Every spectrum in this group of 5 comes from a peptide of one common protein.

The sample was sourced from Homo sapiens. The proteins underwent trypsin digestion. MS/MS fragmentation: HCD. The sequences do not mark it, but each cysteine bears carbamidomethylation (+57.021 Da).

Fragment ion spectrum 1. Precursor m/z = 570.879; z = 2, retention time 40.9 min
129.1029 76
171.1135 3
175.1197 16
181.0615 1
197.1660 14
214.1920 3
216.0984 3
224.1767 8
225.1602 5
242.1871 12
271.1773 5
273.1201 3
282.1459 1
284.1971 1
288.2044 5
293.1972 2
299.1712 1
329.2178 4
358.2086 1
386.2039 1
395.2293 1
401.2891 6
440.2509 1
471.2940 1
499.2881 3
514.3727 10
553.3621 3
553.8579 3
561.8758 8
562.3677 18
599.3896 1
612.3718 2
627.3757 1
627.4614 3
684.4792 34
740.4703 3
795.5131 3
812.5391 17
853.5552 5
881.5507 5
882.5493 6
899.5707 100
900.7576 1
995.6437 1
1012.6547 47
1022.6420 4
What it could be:
1. KLSQGILIIR | near certain
Peak identities:
mz,ion
899.5707,y8
1012.6547,y9
684.4792,y6
562.3677,parent-17(2+)
812.5391,y7
175.1197,y1
242.1871,b2
514.3727,y4
561.8758,parent-18(2+)
224.1767,b2-18
401.2891,y3
882.5493,y8-17
271.1773,y2-17
288.2044,y2
853.5552,b8
225.1602,b2-17
329.2178,b3
795.5131,y7-17
627.4614,y5
216.0984,SQ internal
171.1135,GI internal
740.4703,b7
273.1201,SQG internal
214.1920,a2
386.2039,LSQG internal
299.1712,QGI internal
440.2509,b4-17
284.1971,GIL internal

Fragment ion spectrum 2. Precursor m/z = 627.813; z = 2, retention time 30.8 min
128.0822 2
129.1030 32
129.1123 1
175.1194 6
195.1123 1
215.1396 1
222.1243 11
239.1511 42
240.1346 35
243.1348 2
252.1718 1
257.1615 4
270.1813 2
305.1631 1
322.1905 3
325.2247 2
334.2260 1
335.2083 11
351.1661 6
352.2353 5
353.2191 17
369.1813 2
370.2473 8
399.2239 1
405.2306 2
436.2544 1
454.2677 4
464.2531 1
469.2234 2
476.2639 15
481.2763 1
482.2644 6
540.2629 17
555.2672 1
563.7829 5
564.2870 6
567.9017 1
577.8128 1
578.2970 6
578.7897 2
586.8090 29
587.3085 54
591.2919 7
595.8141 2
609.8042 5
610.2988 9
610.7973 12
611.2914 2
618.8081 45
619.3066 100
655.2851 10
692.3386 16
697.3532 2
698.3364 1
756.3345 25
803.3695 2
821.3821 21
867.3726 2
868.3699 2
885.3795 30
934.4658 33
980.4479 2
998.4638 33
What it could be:
1. QKLETDAM[Oxidation]FR | near certain
Peak identities:
mz,ion
618.8081,parent-18(2+)
239.1511,b2-18
240.1346,b2-17
998.4638,y8
934.4658,y8-64
885.3795,y7
756.3345,y6
821.3821,y7-64
540.2629,y4
353.2191,b3-17
692.3386,y6-64
476.2639,y4-64
655.2851,y5
370.2473,b3
591.2919,y5-64
482.2644,b4-17
564.2870,y9(2+) iso1
175.1194,y1
352.2353,b3-18
563.7829,y9(2+)
257.1615,b2
322.1905,y2
469.2234,y3
697.3532,b6-18
868.3699,y7-18 iso1
595.8141,parent-64(2+)
867.3726,y7-18
980.4479,y8-18
243.1348,LE internal
215.1396,LE-28 internal
481.2763,b4-18
698.3364,b6-17
129.1123,imm(R)
305.1631,y2-17
555.2672,y9-17(2+)

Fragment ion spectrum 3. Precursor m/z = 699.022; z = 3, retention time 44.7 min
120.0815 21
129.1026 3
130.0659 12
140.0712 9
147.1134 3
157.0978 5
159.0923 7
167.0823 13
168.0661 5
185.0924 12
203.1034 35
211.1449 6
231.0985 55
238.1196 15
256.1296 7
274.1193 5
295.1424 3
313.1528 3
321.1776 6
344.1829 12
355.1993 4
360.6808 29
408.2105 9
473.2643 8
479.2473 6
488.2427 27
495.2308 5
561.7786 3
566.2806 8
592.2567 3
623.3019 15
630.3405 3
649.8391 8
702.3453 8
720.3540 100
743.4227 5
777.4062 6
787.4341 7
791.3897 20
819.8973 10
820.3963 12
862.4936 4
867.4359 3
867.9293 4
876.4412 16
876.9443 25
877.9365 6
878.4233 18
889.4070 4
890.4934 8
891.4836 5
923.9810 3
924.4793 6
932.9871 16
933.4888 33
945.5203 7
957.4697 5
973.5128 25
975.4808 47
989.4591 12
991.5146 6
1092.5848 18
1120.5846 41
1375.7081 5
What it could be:
1. TEIISRSWFPSAPGSASSSK | near certain
Peak identities:
mz,ion
720.3540,y8
231.0985,b2
975.4808,y11
1120.5846,b9
203.1034,a2
933.4888,y18(2+) iso1
360.6808,y8(2+)
488.2427,y11(2+)
876.9443,y17(2+) iso1
973.5128,b8
120.0815,imm(F)
791.3897,y9
1092.5848,a9
878.4233,y10
932.9871,y18(2+)
876.4412,y17(2+)
623.3019,y7
238.1196,PSA-18 internal
167.0823,PS-18 internal
820.3963,y16(2+) iso1
344.1829,b3
185.0924,PS internal
819.8973,y16(2+)
408.2105,y4
566.2806,y6
702.3453,y8-18
945.5203,a8
256.1296,PSA internal
159.0923,imm(W)
787.4341,b7
321.1776,y3
479.2473,y5
924.4793,y18-17(2+)
157.0978,PS-28 internal
1375.7081,b12
274.1193,SW internal
957.4697,y11-18
867.9293,y17-17(2+)
313.1528,SAPG internal
147.1134,y1
867.4359,y17-18(2+)
923.9810,y18-18(2+)
561.7786,y12(2+)
129.1026,y1-18

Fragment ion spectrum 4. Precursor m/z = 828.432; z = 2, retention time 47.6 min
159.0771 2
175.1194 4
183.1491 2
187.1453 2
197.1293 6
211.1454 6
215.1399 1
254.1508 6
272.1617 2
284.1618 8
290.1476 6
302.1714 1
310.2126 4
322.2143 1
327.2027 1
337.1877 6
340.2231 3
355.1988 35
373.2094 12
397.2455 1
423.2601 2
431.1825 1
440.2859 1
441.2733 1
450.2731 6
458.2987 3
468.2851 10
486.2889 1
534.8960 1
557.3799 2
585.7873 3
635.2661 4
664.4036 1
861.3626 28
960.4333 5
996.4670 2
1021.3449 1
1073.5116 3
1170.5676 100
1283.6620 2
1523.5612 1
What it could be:
1. ASLTIPLVPETEDDR | near certain
Peak identities:
mz,ion
1170.5676,y10
355.1988,b4-18
861.3626,y7
373.2094,b4
468.2851,b5-18
284.1618,SLT-18 internal
290.1476,y2
211.1454,IP internal
197.1293,VP internal
254.1508,b3-18
960.4333,y8
175.1194,y1
310.2126,PLV internal
635.2661,y5
1073.5116,y9
585.7873,y10(2+)
458.2987,a5
183.1491,IP-28 internal
159.0771,b2
187.1453,LT-28 internal
272.1617,b3
1283.6620,y11
215.1399,LT internal
302.1714,SLT internal
486.2889,b5
431.1825,y7(2+)

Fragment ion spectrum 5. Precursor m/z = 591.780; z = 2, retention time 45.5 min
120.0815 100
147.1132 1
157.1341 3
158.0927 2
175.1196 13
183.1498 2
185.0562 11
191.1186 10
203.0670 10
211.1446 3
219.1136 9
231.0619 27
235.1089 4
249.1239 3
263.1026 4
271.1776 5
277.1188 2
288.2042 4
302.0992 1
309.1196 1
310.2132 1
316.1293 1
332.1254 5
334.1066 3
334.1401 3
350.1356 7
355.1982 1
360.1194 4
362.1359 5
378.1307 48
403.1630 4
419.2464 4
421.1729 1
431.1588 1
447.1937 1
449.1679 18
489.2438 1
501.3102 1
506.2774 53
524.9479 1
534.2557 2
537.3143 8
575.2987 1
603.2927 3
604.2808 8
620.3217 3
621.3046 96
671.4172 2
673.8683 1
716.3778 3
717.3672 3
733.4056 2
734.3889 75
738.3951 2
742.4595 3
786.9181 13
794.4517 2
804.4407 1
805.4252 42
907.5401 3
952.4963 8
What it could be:
1. DDFALN[Deamidated]SMLR | near certain
Peak identities:
mz,ion
120.0815,imm(F)
621.3046,y5
734.3889,y6
506.2774,y4
378.1307,b3
805.4252,y7
231.0619,b2
449.1679,b4
175.1196,y1
191.1186,FA-28 internal
203.0670,a2
219.1136,FA internal
952.4963,y8
604.2808,y5-17
350.1356,a3
271.1776,y2-17
419.2464,y3
263.1026,DF internal
235.1089,DF-28 internal
360.1194,b3-18
288.2042,y2
716.3778,y6-18
717.3672,y6-17
603.2927,y5-18
334.1401,DFA internal
334.1066,N[Deamidated]SM internal
158.0927,y1-17
421.1729,a4
431.1588,b4-18
447.1937,LN[Deamidated]SM internal

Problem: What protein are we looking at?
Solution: Probable splicing factor YJU2B (YJU2B, P13994).

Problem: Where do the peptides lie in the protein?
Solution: KLSQGILIIR (38-47), QKLETDAMFR (139-148), DDFALNSMLR (178-187), ASLTIPLVPETEDDR (211-225), TEIISRSWFPSAPGSASSSK (248-267).

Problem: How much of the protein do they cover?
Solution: Of the 396 residues in the protein, the peptides cover 65, or 16%.